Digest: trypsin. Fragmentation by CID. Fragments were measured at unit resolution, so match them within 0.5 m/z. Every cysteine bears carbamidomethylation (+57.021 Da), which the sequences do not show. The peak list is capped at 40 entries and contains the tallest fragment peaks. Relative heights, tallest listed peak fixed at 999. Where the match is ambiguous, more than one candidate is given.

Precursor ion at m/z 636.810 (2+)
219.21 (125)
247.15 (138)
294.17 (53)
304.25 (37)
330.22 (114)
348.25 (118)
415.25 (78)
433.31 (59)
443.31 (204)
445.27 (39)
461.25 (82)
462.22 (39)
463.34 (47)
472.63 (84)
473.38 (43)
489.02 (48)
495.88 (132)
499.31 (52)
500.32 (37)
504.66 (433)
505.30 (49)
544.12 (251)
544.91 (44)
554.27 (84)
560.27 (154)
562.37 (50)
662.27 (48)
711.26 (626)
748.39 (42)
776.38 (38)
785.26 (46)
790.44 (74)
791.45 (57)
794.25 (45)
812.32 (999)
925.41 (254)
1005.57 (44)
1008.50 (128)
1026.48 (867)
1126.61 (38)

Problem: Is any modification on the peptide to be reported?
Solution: Yes, as follows: oxidation on M10.

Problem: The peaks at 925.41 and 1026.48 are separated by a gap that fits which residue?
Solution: Peak-to-peak difference 101.07; matches threonine (T), residue mass 101.05.

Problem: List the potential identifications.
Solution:
1. FVTLTSSNEM(ox)K [confident]

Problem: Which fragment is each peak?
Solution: a2 219.21, b2 247.15, y2 294.17, b3-H2O 330.22, b3 348.25, a4 433.31, b4-H2O 443.31, b4 461.25, y8(2+) 463.34, y9-H2O(2+) 504.66, y10-H2O(2+) 554.27, b5 562.37, y6 711.26, y7-H2O 794.25, y7 812.32, y8 925.41, y9-H2O 1008.50, y9 1026.48, b10 1126.61

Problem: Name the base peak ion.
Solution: m/z: 812.32 | Ion: y7 | Description: the last 7 residues (TSSNEMK), charge 1+

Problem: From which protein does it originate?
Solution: Uncharacterized protein (B9G79_02735, A0A1Z3N573, Bdellovibrio bacteriovorus), residues 421 to 431.

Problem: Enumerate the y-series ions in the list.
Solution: y2, y6, y7, y8 and y9.